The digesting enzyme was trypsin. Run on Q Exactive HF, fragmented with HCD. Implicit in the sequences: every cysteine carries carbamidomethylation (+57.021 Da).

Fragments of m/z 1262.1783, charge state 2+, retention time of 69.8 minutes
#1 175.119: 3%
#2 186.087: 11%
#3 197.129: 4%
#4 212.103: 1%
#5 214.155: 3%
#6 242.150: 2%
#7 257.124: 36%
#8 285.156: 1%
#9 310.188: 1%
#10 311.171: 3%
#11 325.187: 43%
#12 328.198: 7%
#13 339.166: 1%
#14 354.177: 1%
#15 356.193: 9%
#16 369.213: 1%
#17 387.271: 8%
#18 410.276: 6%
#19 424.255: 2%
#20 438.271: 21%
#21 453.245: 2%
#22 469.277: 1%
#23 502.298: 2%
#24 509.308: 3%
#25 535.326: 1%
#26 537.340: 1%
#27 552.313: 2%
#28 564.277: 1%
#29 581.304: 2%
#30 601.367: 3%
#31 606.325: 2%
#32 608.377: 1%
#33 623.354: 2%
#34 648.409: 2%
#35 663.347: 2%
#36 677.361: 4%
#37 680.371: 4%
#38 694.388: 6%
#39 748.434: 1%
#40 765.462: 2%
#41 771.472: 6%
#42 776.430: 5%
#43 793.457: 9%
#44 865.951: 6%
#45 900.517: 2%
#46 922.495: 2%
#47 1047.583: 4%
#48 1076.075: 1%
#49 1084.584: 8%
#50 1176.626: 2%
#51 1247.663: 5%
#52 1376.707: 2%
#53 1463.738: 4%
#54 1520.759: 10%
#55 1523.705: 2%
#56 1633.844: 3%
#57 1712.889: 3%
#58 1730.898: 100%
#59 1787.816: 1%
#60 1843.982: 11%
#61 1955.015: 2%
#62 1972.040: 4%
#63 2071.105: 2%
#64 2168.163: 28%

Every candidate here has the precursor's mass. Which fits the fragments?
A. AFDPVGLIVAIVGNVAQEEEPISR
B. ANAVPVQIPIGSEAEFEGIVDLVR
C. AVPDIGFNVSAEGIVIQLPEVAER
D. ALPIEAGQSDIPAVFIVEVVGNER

B.

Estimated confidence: 0.99
Interpreted peaks: [(175.119, "y1"), (186.087, "b2"), (197.129, "VP internal"), (214.155, "QI-CO internal"), (242.150, "QI internal"), (257.124, "b3"), (285.156, "NAV internal"), (325.187, "PVQ internal"), (328.198, "a4"), (339.166, "b4-NH3"), (356.193, "b4"), (387.271, "y3"), (424.255, "VPVQ internal"), (438.271, "PVQI internal"), (453.245, "b5"), (502.298, "y4"), (535.326, "PVQIP internal"), (552.313, "b6"), (601.367, "y5"), (648.409, "PVQIPI internal"), (663.347, "b7-NH3"), (680.371, "b7"), (765.462, "a8"), (771.472, "y7"), (776.430, "b8-NH3"), (793.457, "b8"), (865.951, "y16^2"), (900.517, "y8"), (922.495, "y17^2"), (1047.583, "y9"), (1076.075, "y20-NH3^2"), (1084.584, "y20^2"), (1176.626, "y10"), (1247.663, "y11"), (1376.707, "y12"), (1463.738, "y13"), (1520.759, "y14"), (1633.844, "y15"), (1712.889, "y16-H2O"), (1730.898, "y16"), (1843.982, "y17"), (1955.015, "y18-NH3"), (1972.040, "y18"), (2071.105, "y19"), (2168.163, "y20")]